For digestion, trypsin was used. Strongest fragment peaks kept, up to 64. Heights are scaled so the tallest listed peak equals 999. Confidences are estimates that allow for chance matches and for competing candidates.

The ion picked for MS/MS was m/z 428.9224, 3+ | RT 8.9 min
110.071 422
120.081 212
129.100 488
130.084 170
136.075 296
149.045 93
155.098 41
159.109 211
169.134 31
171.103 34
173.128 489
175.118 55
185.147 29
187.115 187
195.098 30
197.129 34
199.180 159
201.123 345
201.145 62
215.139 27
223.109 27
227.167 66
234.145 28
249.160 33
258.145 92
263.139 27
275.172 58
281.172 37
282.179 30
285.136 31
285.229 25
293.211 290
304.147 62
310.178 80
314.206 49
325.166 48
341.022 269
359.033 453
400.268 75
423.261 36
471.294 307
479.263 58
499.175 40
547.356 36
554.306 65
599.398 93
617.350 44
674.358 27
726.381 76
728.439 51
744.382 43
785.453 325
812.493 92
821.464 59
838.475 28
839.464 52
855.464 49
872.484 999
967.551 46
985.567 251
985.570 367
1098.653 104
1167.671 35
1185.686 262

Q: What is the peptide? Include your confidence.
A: VSLLSGEKPVQK - 0.99

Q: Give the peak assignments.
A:
* 275.172 = y2+
* 471.294 = y4+
* 728.439 = y6+
* 785.453 = y7+
* 872.484 = y8+
* 985.567 = y9+
* 1098.653 = y10+
* 1185.686 = y11+
* 130.084 = y1-NH3+
* 258.145 = y2-NH3+
* 855.464 = y8-NH3+
* 967.551 = y9-H2O+
* 1167.671 = y11-H2O+
* 282.179 = b3-H2O+
* 314.206 = SLL internal

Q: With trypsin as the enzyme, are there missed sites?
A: None were missed.

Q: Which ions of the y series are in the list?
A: y2, y4, y6, y7, y8, y9, y10 and y11.

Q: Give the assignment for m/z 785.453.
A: Ion: y7+. m/z: 785.453. Corresponds to the last 7 residues (GEKPVQK), charge 1+.